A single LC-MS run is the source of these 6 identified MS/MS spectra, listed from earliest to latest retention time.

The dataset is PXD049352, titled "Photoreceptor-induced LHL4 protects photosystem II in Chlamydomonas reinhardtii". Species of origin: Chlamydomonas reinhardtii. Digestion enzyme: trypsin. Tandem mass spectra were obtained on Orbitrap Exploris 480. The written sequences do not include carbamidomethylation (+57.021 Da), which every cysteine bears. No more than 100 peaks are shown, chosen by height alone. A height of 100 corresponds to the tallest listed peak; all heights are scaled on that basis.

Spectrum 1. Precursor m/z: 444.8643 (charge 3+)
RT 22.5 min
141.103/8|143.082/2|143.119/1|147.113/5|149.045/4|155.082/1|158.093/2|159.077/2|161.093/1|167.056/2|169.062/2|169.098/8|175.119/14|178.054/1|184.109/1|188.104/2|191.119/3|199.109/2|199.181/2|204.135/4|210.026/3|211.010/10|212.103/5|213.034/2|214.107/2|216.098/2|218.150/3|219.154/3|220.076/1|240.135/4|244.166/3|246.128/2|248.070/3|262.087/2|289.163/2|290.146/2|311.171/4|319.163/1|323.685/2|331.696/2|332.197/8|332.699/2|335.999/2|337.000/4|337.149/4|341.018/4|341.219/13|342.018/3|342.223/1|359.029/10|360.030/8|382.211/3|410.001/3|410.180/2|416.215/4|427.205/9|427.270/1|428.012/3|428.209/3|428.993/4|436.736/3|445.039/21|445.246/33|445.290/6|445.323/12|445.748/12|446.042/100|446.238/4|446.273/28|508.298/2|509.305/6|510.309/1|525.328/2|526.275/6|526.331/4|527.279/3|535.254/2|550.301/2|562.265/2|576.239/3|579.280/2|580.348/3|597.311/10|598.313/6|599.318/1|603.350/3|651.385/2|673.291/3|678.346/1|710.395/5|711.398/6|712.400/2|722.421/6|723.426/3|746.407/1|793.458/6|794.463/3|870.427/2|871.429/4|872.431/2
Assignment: SCNTCLAVHDR [very strong, 99%]
Annotated peaks: 175.119 (y1+), 597.311 (y5+), 427.205 (y3+), 598.313 (y5+ M+1), 526.275 (y4+), 710.395 (y6+), 248.070 (b2+), 527.279 (y4+ M+1), 428.209 (y3+ M+1), 158.093 (y1-NH3+), 290.146 (y2+), 870.427 (y7+), 410.180 (y3-NH3+), 214.107 (y3++), 220.076 (a2+), 599.318 (y5+ M+2)

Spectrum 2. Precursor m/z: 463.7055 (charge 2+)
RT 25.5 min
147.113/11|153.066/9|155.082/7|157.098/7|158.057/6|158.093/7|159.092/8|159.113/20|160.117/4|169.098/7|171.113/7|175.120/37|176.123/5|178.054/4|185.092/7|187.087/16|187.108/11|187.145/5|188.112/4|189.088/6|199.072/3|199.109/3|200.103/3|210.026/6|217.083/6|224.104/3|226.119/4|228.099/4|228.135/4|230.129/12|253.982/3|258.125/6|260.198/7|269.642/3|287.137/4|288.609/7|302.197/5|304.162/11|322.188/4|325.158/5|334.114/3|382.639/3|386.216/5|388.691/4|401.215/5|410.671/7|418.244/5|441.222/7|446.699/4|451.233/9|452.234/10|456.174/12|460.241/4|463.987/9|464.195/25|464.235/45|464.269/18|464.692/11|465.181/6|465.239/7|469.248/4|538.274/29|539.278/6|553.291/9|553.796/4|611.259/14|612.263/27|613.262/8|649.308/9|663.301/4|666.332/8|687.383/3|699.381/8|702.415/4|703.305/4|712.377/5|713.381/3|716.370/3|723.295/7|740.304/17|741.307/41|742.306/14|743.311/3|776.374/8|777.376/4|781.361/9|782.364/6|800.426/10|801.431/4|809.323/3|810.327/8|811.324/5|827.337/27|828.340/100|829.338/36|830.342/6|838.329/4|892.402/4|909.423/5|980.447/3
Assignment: VSECFER [very strong, 99%]
Annotated peaks: 175.120 (y1+), 827.337 (y6+), 159.113 (a2+), 740.304 (y5+), 611.259 (y4+), 304.162 (y2+), 187.108 (b2+), 451.233 (y3+), 169.098 (b2-H2O+), 158.093 (y1-NH3+), 176.123 (y1+ M+1), 287.137 (y2-NH3+), 160.117 (a2+ M+1), 809.323 (y6-H2O+)

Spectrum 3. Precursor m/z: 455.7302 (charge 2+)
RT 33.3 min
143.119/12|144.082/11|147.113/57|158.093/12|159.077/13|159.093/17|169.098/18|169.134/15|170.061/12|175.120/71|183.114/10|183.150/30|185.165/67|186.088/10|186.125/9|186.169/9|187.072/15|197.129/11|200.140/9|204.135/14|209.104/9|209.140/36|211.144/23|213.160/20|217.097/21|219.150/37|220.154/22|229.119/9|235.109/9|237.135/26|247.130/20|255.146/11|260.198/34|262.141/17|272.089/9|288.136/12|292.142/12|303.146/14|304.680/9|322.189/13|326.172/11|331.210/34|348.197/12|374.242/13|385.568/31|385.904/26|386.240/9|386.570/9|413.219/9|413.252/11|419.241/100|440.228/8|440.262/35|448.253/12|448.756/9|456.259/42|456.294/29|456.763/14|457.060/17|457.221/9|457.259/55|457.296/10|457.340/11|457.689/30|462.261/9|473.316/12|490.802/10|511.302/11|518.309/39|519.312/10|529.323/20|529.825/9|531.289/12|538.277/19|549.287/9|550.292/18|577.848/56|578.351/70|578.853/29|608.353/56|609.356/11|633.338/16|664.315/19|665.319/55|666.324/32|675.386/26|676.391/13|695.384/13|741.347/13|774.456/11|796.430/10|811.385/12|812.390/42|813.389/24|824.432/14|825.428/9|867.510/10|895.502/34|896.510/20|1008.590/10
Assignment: VFDSSLDK [strong, 90%]
Annotated peaks: 147.113 (y1+), 219.150 (a2+), 664.315 (y6+), 262.141 (y2+), 811.385 (y7+), 462.261 (y4+), 549.287 (y5+)

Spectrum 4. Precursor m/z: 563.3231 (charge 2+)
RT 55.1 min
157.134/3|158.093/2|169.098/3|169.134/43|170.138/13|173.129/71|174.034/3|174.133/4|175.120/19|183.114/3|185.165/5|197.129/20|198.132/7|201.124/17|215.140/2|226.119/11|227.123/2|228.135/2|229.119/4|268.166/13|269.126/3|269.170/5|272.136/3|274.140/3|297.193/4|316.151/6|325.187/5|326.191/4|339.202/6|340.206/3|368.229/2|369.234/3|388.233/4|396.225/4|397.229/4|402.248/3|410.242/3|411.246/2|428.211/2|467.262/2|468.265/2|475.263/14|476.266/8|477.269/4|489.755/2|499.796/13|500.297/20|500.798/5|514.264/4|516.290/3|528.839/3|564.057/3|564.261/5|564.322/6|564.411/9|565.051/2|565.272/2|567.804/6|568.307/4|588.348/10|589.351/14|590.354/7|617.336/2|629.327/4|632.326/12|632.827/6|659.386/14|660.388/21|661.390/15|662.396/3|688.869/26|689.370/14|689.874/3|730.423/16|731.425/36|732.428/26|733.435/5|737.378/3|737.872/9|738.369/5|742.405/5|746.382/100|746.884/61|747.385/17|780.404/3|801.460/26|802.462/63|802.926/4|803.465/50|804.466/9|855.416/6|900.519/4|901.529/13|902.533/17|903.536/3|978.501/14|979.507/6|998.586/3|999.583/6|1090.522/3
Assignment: GAPVAAALSAAAR [very strong, 99%]
Annotated peaks: 801.460 (y9+), 175.120 (y1+), 730.423 (y8+), 659.386 (y7+), 475.263 (y5+), 226.119 (b3+), 588.348 (y6+), 476.266 (y5+ M+1), 325.187 (b4+), 396.225 (b5+), 477.269 (y5+ M+2), 297.193 (a4+), 388.233 (y4+), 368.229 (a5+), 467.262 (b6+), 227.123 (b3+ M+1), 158.093 (y1-NH3+)

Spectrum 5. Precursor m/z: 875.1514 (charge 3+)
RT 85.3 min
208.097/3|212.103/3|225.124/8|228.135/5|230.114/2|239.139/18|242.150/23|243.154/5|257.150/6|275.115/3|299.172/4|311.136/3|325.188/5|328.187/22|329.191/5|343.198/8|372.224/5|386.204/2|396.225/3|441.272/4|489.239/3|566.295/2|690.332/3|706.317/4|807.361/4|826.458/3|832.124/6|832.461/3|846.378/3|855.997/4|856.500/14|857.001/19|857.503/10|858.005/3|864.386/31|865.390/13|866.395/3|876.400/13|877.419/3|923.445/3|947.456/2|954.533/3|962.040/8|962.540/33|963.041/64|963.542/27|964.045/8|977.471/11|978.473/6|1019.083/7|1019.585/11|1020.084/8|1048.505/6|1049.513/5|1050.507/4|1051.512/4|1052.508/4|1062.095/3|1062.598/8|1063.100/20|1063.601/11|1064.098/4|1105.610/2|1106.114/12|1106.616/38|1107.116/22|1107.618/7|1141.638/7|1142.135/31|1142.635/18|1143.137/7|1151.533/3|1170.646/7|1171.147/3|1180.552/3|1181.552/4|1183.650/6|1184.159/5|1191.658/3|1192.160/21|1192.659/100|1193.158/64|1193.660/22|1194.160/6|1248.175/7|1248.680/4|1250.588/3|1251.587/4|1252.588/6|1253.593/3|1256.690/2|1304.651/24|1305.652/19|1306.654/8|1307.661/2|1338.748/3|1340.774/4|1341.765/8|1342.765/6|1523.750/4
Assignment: IQTASSLPDTLRPLGETNIQVITR [strong, 90%]
Annotated peaks: 242.150 (b2+), 962.040 (y17++), 225.124 (b2-NH3+), 343.198 (b3+), 372.224 (y3-NH3+), 243.154 (b2+ M+1), 325.188 (b3-H2O+), 855.997 (y15++), 396.225 (b4-H2O+), 1191.658 (y22++), 1062.095 (y19++), 1105.610 (y20++)

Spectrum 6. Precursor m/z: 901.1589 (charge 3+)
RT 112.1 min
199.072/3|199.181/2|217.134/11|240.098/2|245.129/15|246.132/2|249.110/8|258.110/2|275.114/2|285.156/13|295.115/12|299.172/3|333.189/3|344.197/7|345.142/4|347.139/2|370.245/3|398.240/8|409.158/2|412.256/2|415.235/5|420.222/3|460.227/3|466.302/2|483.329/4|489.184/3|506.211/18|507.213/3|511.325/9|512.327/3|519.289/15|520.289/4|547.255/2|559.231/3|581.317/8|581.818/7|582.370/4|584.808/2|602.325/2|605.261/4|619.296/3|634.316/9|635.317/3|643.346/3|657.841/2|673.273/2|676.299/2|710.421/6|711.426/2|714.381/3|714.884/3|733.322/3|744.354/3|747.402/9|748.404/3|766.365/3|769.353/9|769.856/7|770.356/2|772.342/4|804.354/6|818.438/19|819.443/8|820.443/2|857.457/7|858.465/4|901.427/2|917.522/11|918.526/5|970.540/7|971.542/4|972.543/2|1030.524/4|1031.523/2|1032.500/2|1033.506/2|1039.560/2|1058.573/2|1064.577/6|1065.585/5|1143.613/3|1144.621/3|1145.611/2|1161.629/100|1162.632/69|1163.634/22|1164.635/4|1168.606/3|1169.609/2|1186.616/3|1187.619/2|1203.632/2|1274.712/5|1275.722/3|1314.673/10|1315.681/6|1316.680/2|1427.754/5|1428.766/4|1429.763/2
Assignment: VGQIIAQM(ox)LSEQLIPFVALDVSSAR [very strong, 99%]
Annotated peaks: 1161.629 (y11+), 1162.632 (y11+ M+1), 1163.634 (y11+ M+2), 818.438 (y8+), 245.129 (internal-PF), 519.289 (y5+), 285.156 (b3+), 217.134 (internal-PF-CO), 1314.673 (b12+), 747.402 (y7+), 511.325 (b5+), 634.316 (y6+), 398.240 (b4+), 819.443 (y8+ M+1), 581.317 (y11++), 581.818 (y11++ M+1), 857.457 (b8+), 344.197 (internal-PFV), 970.540 (b9+), 1315.681 (b12+ M+1), 1064.577 (y10+), 710.421 (b7+), 1274.712 (y12+), 415.235 (internal-PFVA), 1065.585 (y10+ M+1), 1427.754 (b13+), 1164.635 (y11+ M+3), 858.465 (b8+ M+1), 1428.766 (b13+ M+1), 971.542 (b9+ M+1), 520.289 (y5+ M+1), 483.329 (a5+), 345.142 (internal-SEQ), 1144.621 (y11-H2O+ M+1), 1143.613 (y11-H2O+), 370.245 (a4+), 635.317 (y6+ M+1), 748.404 (y7+ M+1), 460.227 (internal-IAQM(ox)), 1275.722 (y12+ M+1), 420.222 (y4+), 512.327 (b5+ M+1), 333.189 (y3+), 643.346 (internal-PFVALD), 1186.616 (b11+), 299.172 (internal-GQI), 1168.606 (b11-H2O+), 240.098 (internal-EQ-H2O), 1316.680 (b12+ M+2), 347.139 (internal-AQM(ox)), 246.132 (internal-PF M+1), 711.426 (b7+ M+1), 820.443 (y8+ M+2), 258.110 (internal-EQ), 1169.609 (b11-H2O+ M+1), 1429.763 (b13+ M+2), 972.543 (b9+ M+2), 412.256 (internal-GQII), 1039.560 (b10-H2O+), 1187.619 (b11+ M+1)